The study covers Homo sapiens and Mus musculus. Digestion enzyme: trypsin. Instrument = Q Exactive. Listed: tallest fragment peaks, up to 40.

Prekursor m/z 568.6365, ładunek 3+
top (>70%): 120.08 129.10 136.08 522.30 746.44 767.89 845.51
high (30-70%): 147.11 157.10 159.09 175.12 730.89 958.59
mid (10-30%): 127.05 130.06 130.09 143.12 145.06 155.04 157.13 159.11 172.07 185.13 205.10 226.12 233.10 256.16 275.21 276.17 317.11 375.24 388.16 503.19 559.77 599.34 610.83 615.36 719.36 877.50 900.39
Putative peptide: GSVDSNWIVGATLEKK (probable, 90%)
Modifications: none
Formula: C75H122N20O25
Calculated mass: 1702.8890 Da
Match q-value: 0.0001
From protein: Mitochondrial import receptor subunit TOM40 homolog (TOMM40, O96008)
Location: 316-331
Annotated peaks:
ion	m/z
y8+	845.51
y1-H2O+	129.10
y7+	746.44
Imm-W	159.09
y9+	958.59
y13++	730.89
y1+	147.11
b2+	145.06
b2-H2O+	127.05
b3-H2O+	226.12
internal-DSNW	503.19
y2+	275.21
y1-NH3+	130.09
internal-DSN	317.11
internal-SNW	388.16